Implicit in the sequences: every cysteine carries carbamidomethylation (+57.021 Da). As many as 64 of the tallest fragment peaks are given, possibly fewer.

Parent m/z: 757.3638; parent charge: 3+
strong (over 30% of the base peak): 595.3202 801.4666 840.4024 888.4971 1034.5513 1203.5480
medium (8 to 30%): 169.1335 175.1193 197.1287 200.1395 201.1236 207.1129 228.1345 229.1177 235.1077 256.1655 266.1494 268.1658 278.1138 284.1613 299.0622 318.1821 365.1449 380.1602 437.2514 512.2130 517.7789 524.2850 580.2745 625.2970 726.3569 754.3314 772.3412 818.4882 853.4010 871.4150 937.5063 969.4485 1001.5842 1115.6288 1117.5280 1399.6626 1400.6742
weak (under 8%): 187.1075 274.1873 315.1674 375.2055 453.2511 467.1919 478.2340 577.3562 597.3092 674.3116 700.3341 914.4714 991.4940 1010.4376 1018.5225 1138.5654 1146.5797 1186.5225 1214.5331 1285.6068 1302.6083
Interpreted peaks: y1 +R 175.1193, y2 +V 274.1873, y3 +Y 437.2514, y4 +S 524.2850, y5 +A 595.3202, y6 +M 726.3569, y7 +N 840.4024, y8 +E 969.4485, y10 +SF 1203.5480, y11 +V 1302.6083, y12 +P 1399.6626, y12++ 700.3341, b2 +VS 187.1075, b8 772.3412, b9 +V 871.4150, y10-NH3 1186.5225, y11-NH3 1285.6068, b3-H2O 268.1658, b8-H2O 754.3314, b9-H2O 853.4010, internal PVS-H2O 266.1494, internal PVS 284.1613, internal SVQ 315.1674, internal PVSFEN 674.3116, y12 iso1 1400.6742
Best match: VSVQAGDDVPVSFENMASYVR - confident
Error: +0.5 ppm | Matched intensity: 39% | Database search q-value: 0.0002 | Protein: Glycosyl-hydrolase 114-associated domain-containing protein (Esi_0185_0046, D7FP50) | Species: Ectocarpus siliculosus | Observed mass: 2269.070 Da
Probably mixed in: FSYNISPMSVLVR [z=2] - b2 235.1077, b4 512.2130, b5 625.2970, y7 801.4666, y8 888.4971, y9 1001.5842, y10 1115.6288

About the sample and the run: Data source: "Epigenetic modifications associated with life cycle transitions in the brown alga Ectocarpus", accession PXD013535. Sample from Ectocarpus siliculosus. Experimental condition: strain: Ec32; material: histones from isolated nuclei; extract: acid-extracted histones, SDS-PAGE gel band, protease digest. Proteins were digested with trypsin. Mass spectrometer: Q Exactive HF-X. Fragmentation method: HCD.